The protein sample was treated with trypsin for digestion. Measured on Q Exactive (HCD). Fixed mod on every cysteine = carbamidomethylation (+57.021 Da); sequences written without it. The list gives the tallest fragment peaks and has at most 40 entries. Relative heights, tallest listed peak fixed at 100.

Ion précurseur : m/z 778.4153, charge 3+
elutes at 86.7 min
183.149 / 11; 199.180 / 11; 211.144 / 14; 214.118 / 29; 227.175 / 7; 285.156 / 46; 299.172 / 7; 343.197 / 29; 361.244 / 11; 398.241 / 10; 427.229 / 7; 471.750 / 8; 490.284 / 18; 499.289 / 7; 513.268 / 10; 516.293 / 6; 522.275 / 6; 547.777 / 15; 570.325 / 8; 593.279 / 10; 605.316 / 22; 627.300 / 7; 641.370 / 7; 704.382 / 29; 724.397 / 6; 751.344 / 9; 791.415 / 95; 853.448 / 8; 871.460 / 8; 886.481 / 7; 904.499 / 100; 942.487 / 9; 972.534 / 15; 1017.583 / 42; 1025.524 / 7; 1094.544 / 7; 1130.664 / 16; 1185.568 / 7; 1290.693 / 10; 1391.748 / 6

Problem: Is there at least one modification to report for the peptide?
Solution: Nope.

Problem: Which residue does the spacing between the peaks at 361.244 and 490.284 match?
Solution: The residue mass of glutamate (E) is 129.043, which matches the gap of 129.040.

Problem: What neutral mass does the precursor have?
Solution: The value is 2332.224 Da, the product of (m/z − 1.00728) and 3.

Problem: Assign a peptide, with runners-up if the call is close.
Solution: VNALTAATEATCLILSVDETIK
Chance of being right: 0.99
Runners-up: n/a

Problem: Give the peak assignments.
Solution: y8 (904.499) | y7 (791.415) | b3 (285.156) | y9 (1017.583) | b2 (214.118) | y6 (704.382) | y5 (605.316) | y4 (490.284) | y10 (1130.664) | LI-28 internal (199.180) | y3 (361.244) | y11 (1290.693) | b4 (398.241) | b10 (942.487) | b9 (871.460) | b9-18 (853.448) | b6 (570.325) | b7 (641.370) | b11-18 (1025.524) | NAL internal (299.172) | b12-18 (1185.568) | y8-18 (886.481) | LI internal (227.175) | b5 (499.289) | y12 (1391.748) | b8-18 (724.397)

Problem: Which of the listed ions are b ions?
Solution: b2, b3, b4, b5, b6, b7, b9 and b10.